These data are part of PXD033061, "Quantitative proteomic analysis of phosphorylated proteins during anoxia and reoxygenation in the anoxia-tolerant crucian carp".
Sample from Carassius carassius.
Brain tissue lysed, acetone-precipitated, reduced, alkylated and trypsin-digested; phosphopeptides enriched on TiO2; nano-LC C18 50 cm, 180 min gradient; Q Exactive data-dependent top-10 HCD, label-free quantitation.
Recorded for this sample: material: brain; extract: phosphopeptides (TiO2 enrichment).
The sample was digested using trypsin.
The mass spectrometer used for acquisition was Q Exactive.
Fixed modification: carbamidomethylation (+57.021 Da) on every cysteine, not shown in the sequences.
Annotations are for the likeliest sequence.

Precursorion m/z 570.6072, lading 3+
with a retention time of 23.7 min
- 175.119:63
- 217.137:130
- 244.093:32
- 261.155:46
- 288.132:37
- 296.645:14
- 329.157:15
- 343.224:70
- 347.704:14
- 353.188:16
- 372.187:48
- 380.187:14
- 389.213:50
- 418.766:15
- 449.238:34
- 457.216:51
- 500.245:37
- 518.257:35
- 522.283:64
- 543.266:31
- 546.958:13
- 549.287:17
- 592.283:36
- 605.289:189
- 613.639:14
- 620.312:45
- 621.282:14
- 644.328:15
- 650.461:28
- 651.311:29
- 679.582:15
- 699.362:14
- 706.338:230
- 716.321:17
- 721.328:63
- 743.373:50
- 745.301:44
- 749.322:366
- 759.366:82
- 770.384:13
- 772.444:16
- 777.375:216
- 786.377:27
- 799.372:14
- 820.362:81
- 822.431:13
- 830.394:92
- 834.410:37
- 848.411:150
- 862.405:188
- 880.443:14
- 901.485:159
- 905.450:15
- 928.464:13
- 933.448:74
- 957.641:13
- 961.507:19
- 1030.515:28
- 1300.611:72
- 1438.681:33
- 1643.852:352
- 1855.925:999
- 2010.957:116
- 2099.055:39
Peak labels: 261.155 = y3 +GGK, 389.213 = y4 +Q, 518.257 = y5 +E, 605.289 = y6 +S, 706.338 = y7 +T, 777.375 = y8 +A, 848.411 = y9 +A, 329.157 = b3 +GRD, 457.216 = b4 +Q, 749.322 = b6 +YE, 862.405 = b7 +L, 933.448 = b8 +A, 372.187 = y4-NH3, 500.245 = y5-H2O, 759.366 = y8-H2O, 380.187 = y8-H2O^2, 830.394 = y9-H2O, 721.328 = a6, 834.410 = a7, 905.450 = a8
Potential peptides:
  GRDQYELAATSEQGGK: confident
PTMs: none
Chemical formula: C70H112N22O28
Calculated monoisotopic mass: 1708.8016 Da
Error: -1.1 ppm
Matched intensity: 41%
Bond coverage: 10 of 15
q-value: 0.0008
Measured neutral mass: 1708.800 Da
Specificity: one end was not made by the enzyme
Order not shown by the fragments: G1-D3, Y5-E6, G14-K16